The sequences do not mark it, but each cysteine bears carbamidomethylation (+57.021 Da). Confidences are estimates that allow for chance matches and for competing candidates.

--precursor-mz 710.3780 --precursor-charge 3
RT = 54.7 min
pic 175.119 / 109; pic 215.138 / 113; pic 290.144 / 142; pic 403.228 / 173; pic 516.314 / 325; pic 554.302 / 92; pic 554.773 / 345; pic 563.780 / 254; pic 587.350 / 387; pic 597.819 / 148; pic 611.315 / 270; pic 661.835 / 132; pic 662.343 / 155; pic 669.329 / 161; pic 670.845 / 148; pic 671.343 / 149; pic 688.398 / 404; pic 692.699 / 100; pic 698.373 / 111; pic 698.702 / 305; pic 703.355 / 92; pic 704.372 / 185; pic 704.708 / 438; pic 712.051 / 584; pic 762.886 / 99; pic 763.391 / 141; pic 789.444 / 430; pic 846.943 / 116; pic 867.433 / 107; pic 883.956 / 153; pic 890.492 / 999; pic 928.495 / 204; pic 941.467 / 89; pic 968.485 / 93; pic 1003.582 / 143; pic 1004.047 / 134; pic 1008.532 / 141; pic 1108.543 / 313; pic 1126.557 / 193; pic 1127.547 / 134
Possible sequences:
- GLFHVDPTTGTITTTAILDR 99%
Chemical formula: C94H153N25O31; Error: -2.0 ppm; Intensity explained: 74%; Bond coverage: 13 of 19; Protein match: Protocadherin-16 (DCHS1, Q96JQ0); Residues: 2218-2237; Protein's organism: Homo sapiens; Precursor neutral mass: 2128.112 Da
Peaks accounted for: 175.12 [y1], 215.14 [int TI], 290.14 [y2], 403.23 [y3], 516.31 [y4], 554.30 [b5], 554.77 [b11-H2O++], 563.78 [b11++], 587.35 [y5], 611.32 [b12-H2O++], 661.84 [b13-H2O++], 662.34 [b13-H2O++ isotope], 669.33 [b6], 670.85 [b13++], 671.34 [b13++ isotope], 688.40 [y6], 704.37 [precursor-H2O+++], 704.71 [precursor-NH3+++], 762.89 [b15-H2O++], 763.39 [b15-H2O++ isotope], 789.44 [y7], 867.43 [b8], 890.49 [y8], 968.49 [b9], 1003.58 [y9], 1108.54 [b11-H2O], 1126.56 [b11]

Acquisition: Organism: Homo sapiens. Digested with trypsin. Fragmentation = HCD.